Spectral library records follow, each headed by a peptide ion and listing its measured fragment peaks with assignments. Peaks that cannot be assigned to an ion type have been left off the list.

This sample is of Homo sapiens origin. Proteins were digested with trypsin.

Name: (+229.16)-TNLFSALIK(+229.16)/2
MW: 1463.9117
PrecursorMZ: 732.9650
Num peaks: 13
230.171 999 tag ion
376.277 593 y1+
445.261 204 b2+
489.360 167 y2+
530.353 203 a3+
558.345 435 b3+
673.484 121 y4+
705.413 365 b4+
760.515 195 y5+
792.452 192 b5+
863.491 344 b6+
907.578 343 y6+
976.569 414 b7+
Estimated probability: 99%

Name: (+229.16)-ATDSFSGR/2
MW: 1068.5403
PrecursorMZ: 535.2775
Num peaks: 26
112.087 155 Imm-R-NH3
120.081 624 Imm-F
158.092 412 y1-NH3+
175.119 577 y1+
215.113 193 y2-NH3+
217.082 44 internal TD
230.170 628 tag ion
232.140 65 y2+
273.212 145 a1+
301.207 210 b1+
302.146 264 y3-NH3+
304.115 27 internal TDS
319.171 34 y3+
402.252 56 b2+
466.241 51 y4+
517.282 819 b3+
553.274 999 y5+
586.302 134 b4-H2O+
604.313 504 b4+
668.301 53 y6+
723.387 142 a5+
733.369 45 b5-H2O+
751.381 226 b5+
769.340 131 y7+
820.400 38 b6-H2O+
838.413 107 b6+
Estimated probability: 99%

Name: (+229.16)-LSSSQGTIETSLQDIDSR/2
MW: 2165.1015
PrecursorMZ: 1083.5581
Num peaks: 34
112.087 26 Imm-R-NH3
158.092 67 y1-NH3+
175.119 107 y1+
230.170 501 tag ion
244.091 15 internal QD
244.140 19 y2-H2O+
245.124 82 y2-NH3+
262.151 999 y2+
315.259 166 a1+
343.255 194 b1+
360.152 22 y3-NH3+
377.177 56 y3+
402.292 21 a2+
430.285 135 b2+
489.323 42 a3+
490.261 167 y4+
517.320 79 b3+
576.357 20 a4+
586.342 13 b4-H2O+
604.347 69 b4+
704.411 48 a5+
714.396 14 b5-H2O+
732.415 75 b5+
789.428 43 b6+
846.439 18 y7+
872.461 13 b7-H2O+
890.477 96 b7+
933.468 15 y8+
1003.569 52 b8+
1017.503 13 y9-NH3+
1034.516 56 y9+
1075.045 21 precursor-NH3++
1132.605 55 b9+
1163.557 17 y10+
Estimated probability: 99%

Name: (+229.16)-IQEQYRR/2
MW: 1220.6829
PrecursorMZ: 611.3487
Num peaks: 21
101.071 20 Imm-Q
112.087 141 Imm-R-NH3
136.076 97 Imm-Y
157.109 68 y1-H2O+
175.119 999 y1+
230.170 498 tag ion
258.109 24 internal QE
315.259 118 a1+
331.218 85 y2+
343.255 159 b1+
471.313 122 b2+
572.365 23 a3+
600.354 163 b3+
602.838 117 precursor-NH3++
605.319 20 y4-NH3+
622.343 25 y4+
700.420 60 a4+
728.413 194 b4+
862.419 19 y6-NH3+
874.444 19 b5-NH3+
891.478 104 b5+
Estimated probability: 95%

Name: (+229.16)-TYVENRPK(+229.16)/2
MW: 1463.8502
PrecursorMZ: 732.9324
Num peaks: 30
112.087 58 Imm-R-NH3
230.170 999 tag ion
271.150 23 internal NR
303.222 223 a1+
331.218 411 b1+
372.240 58 y4++
376.278 73 y1+
466.288 119 a2+
473.328 806 y2+
476.273 29 b2-H2O+
494.281 386 b2+
565.358 96 a3+
593.349 220 b3+
612.402 60 y3-NH3+
629.429 39 y3+
694.400 69 a4+
722.391 234 b4+
724.420 318 precursor-NH3++
726.447 140 y4-NH3+
743.472 420 y4+
836.439 90 b5+
855.487 103 y5-NH3+
872.520 133 y5+
954.565 60 y6-NH3+
964.542 21 a6+
971.582 165 y6+
975.509 93 b6-NH3+
992.541 88 b6+
1117.621 91 y7-NH3+
1134.648 310 y7+
Estimated probability: 99%

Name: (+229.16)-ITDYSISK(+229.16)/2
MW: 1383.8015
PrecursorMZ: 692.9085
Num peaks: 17
217.084 29 internal TD
230.170 999 tag ion
315.258 177 a1+
343.255 191 b1+
376.275 218 y1+
444.301 41 b2+
463.309 256 y2+
559.328 415 b3+
576.392 118 y3+
663.420 168 y4+
722.390 116 b4+
809.432 117 b5+
826.483 236 y5+
922.512 97 b6+
941.516 100 y6+
1009.546 25 b7+
1042.561 93 y7+
Estimated probability: 99%